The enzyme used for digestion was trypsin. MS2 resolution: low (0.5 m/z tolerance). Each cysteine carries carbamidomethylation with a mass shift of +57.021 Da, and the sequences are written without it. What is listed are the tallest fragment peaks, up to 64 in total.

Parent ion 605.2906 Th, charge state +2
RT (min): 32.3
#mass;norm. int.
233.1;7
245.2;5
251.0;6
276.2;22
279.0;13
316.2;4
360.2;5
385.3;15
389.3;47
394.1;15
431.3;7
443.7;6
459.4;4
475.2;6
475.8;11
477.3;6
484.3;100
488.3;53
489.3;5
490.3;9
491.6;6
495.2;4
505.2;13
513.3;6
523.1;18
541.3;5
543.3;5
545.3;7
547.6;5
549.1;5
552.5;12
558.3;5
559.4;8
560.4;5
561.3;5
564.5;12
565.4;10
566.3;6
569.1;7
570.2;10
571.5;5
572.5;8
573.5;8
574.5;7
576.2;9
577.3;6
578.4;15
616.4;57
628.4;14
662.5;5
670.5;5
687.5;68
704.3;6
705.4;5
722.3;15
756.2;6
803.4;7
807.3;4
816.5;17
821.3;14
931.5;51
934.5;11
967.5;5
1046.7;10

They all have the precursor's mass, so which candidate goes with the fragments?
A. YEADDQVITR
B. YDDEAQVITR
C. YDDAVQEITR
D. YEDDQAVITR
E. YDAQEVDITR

YDDEAQVITR, choice B.

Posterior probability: 99%
Fragment assignments:
687.5 y6
616.4 y5
488.3 y4
931.5 y8
389.3 y3
276.2 y2
523.1 b4
816.5 y7
722.3 b6
394.1 b3
821.3 b7
505.2 b4-18
279.0 b2
934.5 b8
1046.7 y9
576.2 b5-18
803.4 b7-18
251.0 a2
704.3 b6-18
489.3 y4 isotope
495.2 a4